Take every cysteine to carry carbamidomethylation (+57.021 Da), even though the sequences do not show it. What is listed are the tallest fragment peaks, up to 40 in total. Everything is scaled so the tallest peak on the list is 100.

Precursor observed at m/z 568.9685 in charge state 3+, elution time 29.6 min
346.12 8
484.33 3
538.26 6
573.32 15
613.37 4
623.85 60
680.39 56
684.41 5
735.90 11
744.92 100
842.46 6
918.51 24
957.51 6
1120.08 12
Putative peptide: SEELTARPVAIEYAR, 0.90
Mods: none | Intensity explained: 89% | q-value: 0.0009 | Neutral mass: 1703.884 Da
Peak assignments: 538.26 (y4) | 918.51 (y8) | 573.32 (y10^2) | 623.85 (y11^2) | 680.39 (y12^2) | 744.92 (y13^2) | 346.12 (b3) | 735.90 (y13-18^2)

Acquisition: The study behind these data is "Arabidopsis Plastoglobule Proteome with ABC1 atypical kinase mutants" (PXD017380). The sample was prepared from Arabidopsis thaliana. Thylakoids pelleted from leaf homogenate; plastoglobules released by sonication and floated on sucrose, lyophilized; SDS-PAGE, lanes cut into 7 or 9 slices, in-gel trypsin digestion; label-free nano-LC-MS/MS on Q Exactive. The sample: strain: Col-0; time: 2.5 weeks growth; medium: soil, 16 hour photoperiod. enzyme=trypsin. Recorded on Q Exactive.